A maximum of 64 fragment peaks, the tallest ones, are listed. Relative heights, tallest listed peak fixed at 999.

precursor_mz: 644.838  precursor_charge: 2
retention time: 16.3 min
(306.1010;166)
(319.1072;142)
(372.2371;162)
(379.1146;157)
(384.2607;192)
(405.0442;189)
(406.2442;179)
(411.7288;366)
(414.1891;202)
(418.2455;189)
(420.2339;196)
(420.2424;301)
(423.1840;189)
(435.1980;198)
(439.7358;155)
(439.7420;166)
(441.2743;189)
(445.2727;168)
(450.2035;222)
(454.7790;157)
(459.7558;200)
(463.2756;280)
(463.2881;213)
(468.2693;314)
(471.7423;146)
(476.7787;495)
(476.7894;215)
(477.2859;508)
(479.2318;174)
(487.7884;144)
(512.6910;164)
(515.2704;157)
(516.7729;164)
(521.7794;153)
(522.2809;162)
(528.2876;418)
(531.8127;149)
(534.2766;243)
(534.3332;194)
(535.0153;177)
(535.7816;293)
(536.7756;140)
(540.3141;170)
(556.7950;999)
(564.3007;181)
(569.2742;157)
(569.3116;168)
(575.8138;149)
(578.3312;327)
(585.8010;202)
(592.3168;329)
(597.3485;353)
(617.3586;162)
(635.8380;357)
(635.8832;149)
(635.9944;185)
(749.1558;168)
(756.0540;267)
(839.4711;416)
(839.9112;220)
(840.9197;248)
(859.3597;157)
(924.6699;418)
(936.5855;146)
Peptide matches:
  RKSPQELLCGAS, secure, 99%
Explained intensity: 33%; Order taken from the database: R1-S3, P4-Q5, E6-L7
Peaks accounted for: y4-H2O 319.1072, b3 372.2371, b7-NH3²⁺ 411.7288, b7²⁺ 420.2424, y5 450.2035, b8-NH3²⁺ 468.2693, b8²⁺ 476.7787, b9²⁺ 528.2876, b10²⁺ 556.7950, b11²⁺ 592.3168, b5 597.3485, precursor-H2O²⁺ 635.8380, b7 839.4711

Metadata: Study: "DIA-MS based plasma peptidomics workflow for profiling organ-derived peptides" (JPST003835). Derived from Mus musculus. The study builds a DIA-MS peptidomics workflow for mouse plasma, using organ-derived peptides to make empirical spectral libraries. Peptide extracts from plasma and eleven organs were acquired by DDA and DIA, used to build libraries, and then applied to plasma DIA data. Protease digestion: not performed. Instrument: timsTOF HT.